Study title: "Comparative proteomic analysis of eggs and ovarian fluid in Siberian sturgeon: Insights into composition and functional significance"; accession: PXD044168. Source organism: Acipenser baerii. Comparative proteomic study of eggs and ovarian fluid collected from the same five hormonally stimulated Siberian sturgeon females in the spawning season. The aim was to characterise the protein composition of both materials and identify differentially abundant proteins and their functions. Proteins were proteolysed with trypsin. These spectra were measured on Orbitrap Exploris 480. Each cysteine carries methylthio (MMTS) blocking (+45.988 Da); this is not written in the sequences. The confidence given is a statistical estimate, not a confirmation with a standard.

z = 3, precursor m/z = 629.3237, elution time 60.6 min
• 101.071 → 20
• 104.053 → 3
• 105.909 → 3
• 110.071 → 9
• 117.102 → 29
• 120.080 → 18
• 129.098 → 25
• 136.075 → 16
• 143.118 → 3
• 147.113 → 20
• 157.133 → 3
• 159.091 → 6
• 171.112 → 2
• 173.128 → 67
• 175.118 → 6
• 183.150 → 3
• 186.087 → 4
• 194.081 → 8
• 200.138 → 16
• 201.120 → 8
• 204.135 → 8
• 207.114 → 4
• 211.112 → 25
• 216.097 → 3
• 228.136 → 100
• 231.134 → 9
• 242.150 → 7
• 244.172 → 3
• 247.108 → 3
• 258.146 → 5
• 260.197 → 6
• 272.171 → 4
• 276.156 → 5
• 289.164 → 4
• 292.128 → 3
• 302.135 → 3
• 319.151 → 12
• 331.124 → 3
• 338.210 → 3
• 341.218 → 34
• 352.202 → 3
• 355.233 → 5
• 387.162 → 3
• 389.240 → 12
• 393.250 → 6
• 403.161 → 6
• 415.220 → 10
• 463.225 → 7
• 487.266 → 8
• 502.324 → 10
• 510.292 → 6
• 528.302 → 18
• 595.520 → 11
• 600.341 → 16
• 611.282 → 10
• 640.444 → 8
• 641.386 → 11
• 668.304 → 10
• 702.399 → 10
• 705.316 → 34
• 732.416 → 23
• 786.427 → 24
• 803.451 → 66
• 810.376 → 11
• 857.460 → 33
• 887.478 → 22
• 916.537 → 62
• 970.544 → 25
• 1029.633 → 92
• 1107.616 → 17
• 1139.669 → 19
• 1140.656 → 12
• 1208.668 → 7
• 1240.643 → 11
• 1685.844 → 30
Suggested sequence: SIDSQFTHLAWINTPR 99%
Modified residues: none
Chemical formula: C85H128N24O25
Precursor mass error: +0.5 ppm
Matched intensity: 26%
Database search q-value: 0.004
Neutral mass: 1884.949 Da
Matched peaks: 173.128 -> a2 | 857.460 -> y7 | 1685.844 -> y14 | 970.544 -> y8 | 786.427 -> y6 | 101.071 -> immonium Q | 120.080 -> immonium F | 1107.616 -> y9 | 600.341 -> y5 | 110.071 -> immonium H | 487.266 -> y4 | 201.120 -> b2 | 1208.668 -> y10 | 175.118 -> y1 | 159.091 -> immonium W | 272.171 -> y2 | 331.124 -> DSQ internal